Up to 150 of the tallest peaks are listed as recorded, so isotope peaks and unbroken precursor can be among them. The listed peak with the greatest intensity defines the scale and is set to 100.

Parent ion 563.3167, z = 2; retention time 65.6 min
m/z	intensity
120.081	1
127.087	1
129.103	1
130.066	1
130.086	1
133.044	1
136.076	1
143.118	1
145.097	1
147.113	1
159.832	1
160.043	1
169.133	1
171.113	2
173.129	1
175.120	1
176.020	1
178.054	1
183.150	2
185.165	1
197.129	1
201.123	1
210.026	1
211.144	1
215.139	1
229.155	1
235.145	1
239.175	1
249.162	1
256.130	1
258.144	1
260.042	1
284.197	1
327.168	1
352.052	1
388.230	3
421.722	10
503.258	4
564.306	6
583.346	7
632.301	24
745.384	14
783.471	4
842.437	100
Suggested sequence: VAIPIEDVNR
Probability correct: 99%
Runners-up: none in contention
Monoisotopic mass: 1124.6190 Da
Matched intensity: 85%
Backbone bonds with an ion: 7 of 9
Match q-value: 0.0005
Protein: Dedicator of cytokinesis protein 1 (DOCK1, Q14185)
Residues: 497-506
Neutral mass: 1124.619 Da
Residues whose order the peaks leave open: V1-A2, V8-N9
Peak assignments: 143.118 = a2 | 171.113 = b2 | 175.120 = y1 | 183.150 = internal-IP-CO | 211.144 = internal-IP | 284.197 = b3 | 388.230 = y3 | 421.722 = y7²⁺ | 503.258 = y4 | 632.301 = y5 | 745.384 = y6 | 842.437 = y7

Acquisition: The sample derives from Homo sapiens. The study asks whether the tumor extracellular matrix directly educates tumor-associated macrophage phenotypes in ovarian cancer omental metastasis. Patient metastatic tissues were decellularized, and their ECM composition was profiled by ECM-focused proteomics; these profiles were grouped into ECM composition groups and related to disease score and immune cell counts. Monocytes were then cultured on the decellularized tissues. Sample details: clinical group: ovarian cancer metastasis; extract: ECM enrichment, urea solubilization, trypsin digest. Proteins were subjected to digestion with trypsin. MS instrument: Q Exactive.